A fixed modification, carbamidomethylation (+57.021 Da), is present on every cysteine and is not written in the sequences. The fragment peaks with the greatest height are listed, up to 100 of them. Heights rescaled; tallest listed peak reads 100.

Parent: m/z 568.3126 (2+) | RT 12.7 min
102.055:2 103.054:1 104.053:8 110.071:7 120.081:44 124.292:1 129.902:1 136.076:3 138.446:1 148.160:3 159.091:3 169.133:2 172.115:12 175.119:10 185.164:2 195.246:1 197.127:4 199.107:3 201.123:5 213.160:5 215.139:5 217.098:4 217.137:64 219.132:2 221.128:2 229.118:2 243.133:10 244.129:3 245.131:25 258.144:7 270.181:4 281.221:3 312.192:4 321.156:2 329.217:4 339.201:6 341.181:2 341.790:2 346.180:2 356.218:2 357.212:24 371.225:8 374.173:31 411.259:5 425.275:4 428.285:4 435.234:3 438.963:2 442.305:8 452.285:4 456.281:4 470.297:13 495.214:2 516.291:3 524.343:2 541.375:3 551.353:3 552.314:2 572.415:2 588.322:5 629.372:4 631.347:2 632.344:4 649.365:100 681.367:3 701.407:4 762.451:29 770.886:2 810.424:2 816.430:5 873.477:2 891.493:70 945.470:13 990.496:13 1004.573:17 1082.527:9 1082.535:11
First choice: MLELPTIYR
Estimated confidence: secure, 99%
Molecular formula: C52H86N12O14S; Calculated monoisotopic mass: 1134.6107 Da; Precursor mass error: -0.1 ppm; Bonds covered: 6 of 8; Precursor neutral mass: 1134.611 Da; Order not fixed by the main ion series: T6-Y8
Assignments: 102.055: imm(E) | 104.053: imm(M) | 136.076: imm(Y) | 175.119: y(1) | 197.127: int(TI-H2O) | 199.107: int(PT) | 215.139: int(TI) | 217.137: a(2) | 243.133: int(LE) | 245.131: b(2) | 312.192: int(LPT) | 321.156: y(2)-NH3 | 346.180: a(3) | 356.218: int(LEL) | 374.173: b(3) | 425.275: int(LPTI) | 552.314: y(4) | 632.344: y(5)-NH3 | 649.365: y(5) | 762.451: y(6) | 873.477: y(7)-H2O | 891.493: y(7) | 1004.573: y(8)

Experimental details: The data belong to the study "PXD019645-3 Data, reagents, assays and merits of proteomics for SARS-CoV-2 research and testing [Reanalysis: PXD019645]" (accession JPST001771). The sample: material: cells. Proteolytic enzyme: trypsin. The measurements were made on Orbitrap Fusion Lumos.